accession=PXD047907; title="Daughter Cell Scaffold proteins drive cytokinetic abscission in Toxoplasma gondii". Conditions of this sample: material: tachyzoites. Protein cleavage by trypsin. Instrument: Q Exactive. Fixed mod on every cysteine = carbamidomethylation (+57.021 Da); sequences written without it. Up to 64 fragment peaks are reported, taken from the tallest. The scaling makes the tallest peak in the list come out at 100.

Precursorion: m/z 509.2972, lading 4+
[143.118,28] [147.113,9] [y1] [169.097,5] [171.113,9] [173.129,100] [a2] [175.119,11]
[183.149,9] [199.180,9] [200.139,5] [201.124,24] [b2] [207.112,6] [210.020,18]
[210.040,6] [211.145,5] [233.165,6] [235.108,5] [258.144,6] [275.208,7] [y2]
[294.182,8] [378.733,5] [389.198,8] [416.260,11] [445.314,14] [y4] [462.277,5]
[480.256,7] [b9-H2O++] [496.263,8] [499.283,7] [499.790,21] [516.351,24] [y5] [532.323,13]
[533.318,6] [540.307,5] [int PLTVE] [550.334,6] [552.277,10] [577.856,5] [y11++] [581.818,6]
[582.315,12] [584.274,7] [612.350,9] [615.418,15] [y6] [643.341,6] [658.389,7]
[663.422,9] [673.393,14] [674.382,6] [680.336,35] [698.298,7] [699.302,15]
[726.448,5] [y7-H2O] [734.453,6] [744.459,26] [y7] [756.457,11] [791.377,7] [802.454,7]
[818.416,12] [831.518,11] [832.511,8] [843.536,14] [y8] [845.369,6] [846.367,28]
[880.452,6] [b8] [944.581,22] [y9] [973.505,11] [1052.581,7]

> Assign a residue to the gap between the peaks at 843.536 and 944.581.
They sit 101.045 apart, and that matches threonine (T) (residue mass 101.048).

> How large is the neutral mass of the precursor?
Computed: 2033.160 Da. Method: (m/z − 1.00728) × 4.

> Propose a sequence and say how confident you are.
SLAETHLQPLTVEVAGLKK
Chance of being right: 0.99
Lower-ranked matches: none in contention

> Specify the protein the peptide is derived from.
Pre-mRNA-splicing regulator WTAP (TGGT1_212960B, S7UP41), residues 104 to 122.

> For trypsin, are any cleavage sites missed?
The sequence shows 1: after K18.

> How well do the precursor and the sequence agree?
The calculated value is m/z 509.2953, and the resulting error is +3.7 ppm.

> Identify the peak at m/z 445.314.
The signal at m/z 445.314 corresponds to y4, namely the last 4 residues (GLKK), charge 1+.